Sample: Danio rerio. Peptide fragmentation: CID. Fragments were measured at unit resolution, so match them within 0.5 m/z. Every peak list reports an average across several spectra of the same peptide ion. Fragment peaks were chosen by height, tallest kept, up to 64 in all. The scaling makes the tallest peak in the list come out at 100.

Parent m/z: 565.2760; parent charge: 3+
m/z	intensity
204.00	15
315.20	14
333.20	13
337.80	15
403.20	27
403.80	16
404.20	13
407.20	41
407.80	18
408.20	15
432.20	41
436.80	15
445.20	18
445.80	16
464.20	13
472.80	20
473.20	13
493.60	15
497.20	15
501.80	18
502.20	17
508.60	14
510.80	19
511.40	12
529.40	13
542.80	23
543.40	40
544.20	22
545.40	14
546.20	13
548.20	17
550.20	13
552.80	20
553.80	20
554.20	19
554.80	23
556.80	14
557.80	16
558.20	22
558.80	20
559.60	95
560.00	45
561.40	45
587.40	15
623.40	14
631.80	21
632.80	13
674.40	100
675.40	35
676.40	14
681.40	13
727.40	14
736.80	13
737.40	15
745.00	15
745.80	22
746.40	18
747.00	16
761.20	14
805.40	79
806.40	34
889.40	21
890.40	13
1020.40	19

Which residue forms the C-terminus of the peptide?
K = lysine.

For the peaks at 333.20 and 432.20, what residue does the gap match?
Gap: 99.00 | Match: valine (V) | Residue mass: 99.07

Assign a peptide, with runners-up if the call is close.
IKESENGMMLEVEGK
Confidence: 99%
Lower-ranked matches: none

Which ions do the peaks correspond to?
204.00 y2 | 315.20 y3-H2O | 333.20 y3 | 337.80 y6^2+ | 403.20 y7^2+ | 432.20 y4 | 445.20 b8^2+ | 497.20 y9^2+ | 510.80 b9^2+ | 554.20 y10^2+ | 559.60 prec-H2O^3+ | 561.40 y5 | 631.80 b11^2+ | 674.40 y6 | 675.40 y6 isotope | 681.40 b12^2+ | 745.80 b13^2+ | 805.40 y7 | 806.40 y7 isotope | 889.40 b8 | 890.40 b8 isotope | 1020.40 b9

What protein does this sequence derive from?
Translationally-controlled tumor protein homolog (tpt1, Q9DGK4), residues 20 to 34.

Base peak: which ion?
The ion y6 accounts for m/z 674.40: the last 6 residues (LEVEGK), charge 1+.

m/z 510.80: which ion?
Ion b9^2+ is the peak at m/z 510.80: the first 9 residues (IKESENGMM), charge 2+.

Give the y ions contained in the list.
y2, y3, y4, y5, y6, y7, y9 and y10.